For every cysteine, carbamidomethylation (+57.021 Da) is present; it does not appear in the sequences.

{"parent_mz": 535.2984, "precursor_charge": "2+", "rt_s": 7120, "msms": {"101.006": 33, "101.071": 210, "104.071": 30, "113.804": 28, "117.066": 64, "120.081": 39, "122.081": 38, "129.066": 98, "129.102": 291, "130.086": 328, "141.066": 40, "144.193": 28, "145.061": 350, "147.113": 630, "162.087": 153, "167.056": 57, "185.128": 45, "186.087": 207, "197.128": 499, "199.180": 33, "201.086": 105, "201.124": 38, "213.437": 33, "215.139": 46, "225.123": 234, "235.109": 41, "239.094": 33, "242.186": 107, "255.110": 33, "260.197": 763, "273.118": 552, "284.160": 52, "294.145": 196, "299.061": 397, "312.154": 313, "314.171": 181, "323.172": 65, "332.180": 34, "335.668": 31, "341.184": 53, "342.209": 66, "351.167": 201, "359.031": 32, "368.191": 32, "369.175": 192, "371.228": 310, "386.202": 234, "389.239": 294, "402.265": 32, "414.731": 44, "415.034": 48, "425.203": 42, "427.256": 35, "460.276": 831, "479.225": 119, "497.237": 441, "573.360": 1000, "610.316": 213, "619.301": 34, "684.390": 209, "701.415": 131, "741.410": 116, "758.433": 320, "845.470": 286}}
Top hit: (pyro)-QLSGQLAELK - firm
Chemical formula: C47H80N12O16 | Calculated monoisotopic mass: 1068.5815 Da | Explained intensity: 87% | Stretches of unproven order: Q1-L2
Matched peaks: 573.360 (y5), 460.276 (y4), 260.197 (y2), 147.113 (y1), 273.118 (internal-SGQ), 197.128 (a2), 497.237 (b5), 145.061 (internal-SG), 130.086 (y1-NH3), 758.433 (y7), 312.154 (b3), 371.228 (y3-H2O), 389.239 (y3), 129.102 (y1-H2O), 845.470 (y8), 386.202 (internal-LSGQ), 225.123 (b2), 610.316 (b6), 101.071 (Imm-Q), 684.390 (y6-NH3), 186.087 (internal-GQ), 351.167 (b4-H2O), 294.145 (b3-H2O), 369.175 (b4), 314.171 (internal-LAE), 701.415 (y6), 479.225 (b5-H2O), 741.410 (y7-NH3), 242.186 (y2-H2O), 201.086 (internal-AE), 342.209 (y6-H2O²⁺), 117.066 (internal-SG-CO), 341.184 (a4), 284.160 (a3), 185.128 (internal-LA), 201.124 (internal-LS), 427.256 (internal-LAEL), 255.110 (internal-SGQ-H2O)

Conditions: Organism(s): Homo sapiens. Conditions of this sample: method: Q Exactive, LC-MS/MS. Protein digestion was performed with trypsin. Dissociation method: HCD.